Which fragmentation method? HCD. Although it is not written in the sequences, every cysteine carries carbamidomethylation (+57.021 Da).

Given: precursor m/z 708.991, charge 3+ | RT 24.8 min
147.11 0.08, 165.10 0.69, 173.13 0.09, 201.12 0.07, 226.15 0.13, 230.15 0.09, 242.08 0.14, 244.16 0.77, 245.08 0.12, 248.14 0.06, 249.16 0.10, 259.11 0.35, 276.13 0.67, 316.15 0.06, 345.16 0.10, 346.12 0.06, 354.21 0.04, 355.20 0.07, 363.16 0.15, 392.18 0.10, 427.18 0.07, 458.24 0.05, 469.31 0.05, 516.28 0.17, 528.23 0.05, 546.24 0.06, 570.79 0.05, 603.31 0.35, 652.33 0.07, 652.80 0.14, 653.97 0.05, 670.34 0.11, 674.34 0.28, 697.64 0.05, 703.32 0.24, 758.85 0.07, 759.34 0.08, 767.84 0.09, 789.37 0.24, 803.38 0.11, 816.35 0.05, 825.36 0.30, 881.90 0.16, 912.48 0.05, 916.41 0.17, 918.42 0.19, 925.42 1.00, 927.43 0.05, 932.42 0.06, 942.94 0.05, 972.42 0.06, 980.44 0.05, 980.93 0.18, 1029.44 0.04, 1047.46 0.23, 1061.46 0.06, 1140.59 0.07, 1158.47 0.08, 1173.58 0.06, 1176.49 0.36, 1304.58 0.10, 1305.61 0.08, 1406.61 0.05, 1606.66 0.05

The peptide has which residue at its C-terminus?
K, that is, lysine.

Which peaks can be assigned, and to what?
y17^2 925.42, y2 244.16, b2 276.13, y11 1176.49, b2-NH3 259.11, y6 603.31, y15^2 825.36, y7 674.34, y8 789.37, y13^2 703.32, y10 1047.46, y9 918.42, y17-H2O^2 916.41, y5 516.28, y16^2 881.90, b3 363.16, y12^2 652.80, y2-H2O 226.15, int. DE 245.08, b3-H2O 345.16, int. TK 230.15, y14^2 767.84, int. SL-CO 173.13, y14-NH3^2 759.34, y1 147.11, y14-H2O^2 758.85, y3-NH3 355.20, int. SL 201.12, int. SLD 316.15, int. DET 346.12, a2 248.14, y18-H2O^2 980.44, y15-H2O^2 816.35, b4-H2O 458.24, y3-H2O 354.21, y10-H2O 1029.44

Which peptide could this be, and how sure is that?
FQSLDETKEEEDASGSQPK
Confidence: 99%
Could also be: none close

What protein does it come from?
Origin recognition complex subunit 3 (ORC3, Q9UBD5), residues 501 to 519.

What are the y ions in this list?
y1, y2, y5, y6, y7, y8, y9, y10, y11, y12, y13, y14, y15, y16 and y17.

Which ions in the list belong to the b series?
b2 and b3.

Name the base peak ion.
That peak, m/z 925.42, is y17^2: the last 17 residues (SLDETKEEEDASGSQPK), charge 2+.